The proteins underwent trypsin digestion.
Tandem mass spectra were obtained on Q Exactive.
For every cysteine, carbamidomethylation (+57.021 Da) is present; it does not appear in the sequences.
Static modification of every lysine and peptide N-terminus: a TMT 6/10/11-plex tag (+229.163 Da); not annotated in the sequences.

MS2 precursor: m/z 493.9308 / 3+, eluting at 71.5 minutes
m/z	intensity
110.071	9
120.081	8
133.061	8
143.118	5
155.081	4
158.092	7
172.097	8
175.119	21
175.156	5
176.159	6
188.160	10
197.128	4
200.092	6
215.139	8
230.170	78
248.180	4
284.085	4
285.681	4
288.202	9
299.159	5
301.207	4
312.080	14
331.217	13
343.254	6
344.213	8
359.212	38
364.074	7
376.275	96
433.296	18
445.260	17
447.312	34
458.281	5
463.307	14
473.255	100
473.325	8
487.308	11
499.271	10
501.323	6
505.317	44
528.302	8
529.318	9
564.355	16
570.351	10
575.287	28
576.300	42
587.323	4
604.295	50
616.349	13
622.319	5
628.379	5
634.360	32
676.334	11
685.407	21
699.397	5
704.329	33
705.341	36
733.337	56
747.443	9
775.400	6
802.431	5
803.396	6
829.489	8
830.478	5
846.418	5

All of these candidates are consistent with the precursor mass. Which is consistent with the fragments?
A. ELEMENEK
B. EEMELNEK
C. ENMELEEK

C, sequence ENMELEEK. Matched b and y ions: 3 for A, 3 for B and 9 for C.

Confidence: 0.99
Peak assignments:
- 230.170: intact tag
- 331.217: a(1)
- 359.212: b(1)
- 376.275: y(1)
- 445.260: a(2)
- 473.255: b(2)
- 487.308: y(2)-H2O
- 505.317: y(2)
- 576.300: a(3)
- 604.295: b(3)
- 616.349: y(3)-H2O
- 634.360: y(3)
- 705.341: a(4)
- 733.337: b(4)
- 747.443: y(4)
- 846.418: b(5)